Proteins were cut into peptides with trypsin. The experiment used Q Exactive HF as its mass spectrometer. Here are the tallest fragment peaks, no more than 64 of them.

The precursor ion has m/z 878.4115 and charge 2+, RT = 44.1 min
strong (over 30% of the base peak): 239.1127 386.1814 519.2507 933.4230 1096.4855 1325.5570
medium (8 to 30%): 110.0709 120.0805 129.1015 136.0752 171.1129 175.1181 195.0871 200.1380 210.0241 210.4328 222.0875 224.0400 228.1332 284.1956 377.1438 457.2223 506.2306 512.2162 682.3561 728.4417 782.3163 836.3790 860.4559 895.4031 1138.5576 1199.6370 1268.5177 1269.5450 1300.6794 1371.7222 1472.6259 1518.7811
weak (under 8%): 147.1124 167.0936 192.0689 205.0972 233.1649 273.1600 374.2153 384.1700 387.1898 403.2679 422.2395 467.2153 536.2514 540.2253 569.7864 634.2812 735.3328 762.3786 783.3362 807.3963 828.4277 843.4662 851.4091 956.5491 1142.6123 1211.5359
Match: LGIFGGDYPTTDGTGER (0.99)
PTMs: none
Molecular formula: C76H114N20O28
Monoisotopic mass: 1754.8111 Da
Precursor error: -1.5 ppm
Explained intensity: 38%
Bond coverage: 10 of 16
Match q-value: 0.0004
Order not fixed by the main ion series: L1-G2, G5-D7, G13-E16
Explained peaks: 120.0805 is immonium F, 136.0752 is immonium Y, 171.1129 is b2+, 175.1181 is y1+, 284.1956 is b3+, 377.1438 is FGGD internal, 467.2153 is y9++, 519.2507 is y5+, 634.2812 is y6+, 735.3328 is y7+, 836.3790 is y8+, 933.4230 is y9+, 1096.4855 is y10+, 1325.5570 is y13+, 1472.6259 is y14+
Likely also present: THFATGGELDQLLAAGR, 2+, precursor 878.95. Ions: 239.1127 is b2+, 374.2153 is y4+, 386.1814 is b3+, 728.4417 is y7+, 843.4662 is y8+, 956.5491 is y9+, 1142.6123 is y11+, 1199.6370 is y12+, 1300.6794 is y13+, 1371.7222 is y14+, 1518.7811 is y15+